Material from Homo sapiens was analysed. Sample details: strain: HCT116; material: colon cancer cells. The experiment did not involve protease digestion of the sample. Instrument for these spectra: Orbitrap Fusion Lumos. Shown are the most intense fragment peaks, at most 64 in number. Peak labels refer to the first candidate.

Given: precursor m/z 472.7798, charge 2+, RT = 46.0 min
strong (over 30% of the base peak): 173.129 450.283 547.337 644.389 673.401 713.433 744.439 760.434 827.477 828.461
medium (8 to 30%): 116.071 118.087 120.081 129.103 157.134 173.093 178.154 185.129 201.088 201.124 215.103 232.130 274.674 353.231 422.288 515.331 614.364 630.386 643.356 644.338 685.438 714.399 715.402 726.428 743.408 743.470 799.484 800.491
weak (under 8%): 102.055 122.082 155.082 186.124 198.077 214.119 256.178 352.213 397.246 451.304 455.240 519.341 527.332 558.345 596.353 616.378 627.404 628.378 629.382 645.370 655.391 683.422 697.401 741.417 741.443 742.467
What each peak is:
118.09  y1
157.13  a2
185.13  b2
214.12  y2-H2O
215.10  y2-NH3
232.13  y2
527.33  b5
596.35  b6-H2O
614.36  b6
655.39  y6-H2O
673.40  y6
685.44  a7
713.43  b7
743.41  y7-NH3
760.43  y7
799.48  a8
827.48  b8
Call: ALSRVSVNV (confidence 99%)
Modified residues: none
Precursor mass error: -0.0 ppm
Matched intensity: 33%
Bond coverage: 6 of 8
Source protein: tRNA-splicing endonuclease subunit Sen2 (TSEN2, Q8NCE0)
Species: Homo sapiens
Neutral mass: 943.545 Da
Order not shown by the fragments: A1-L2, R4-V5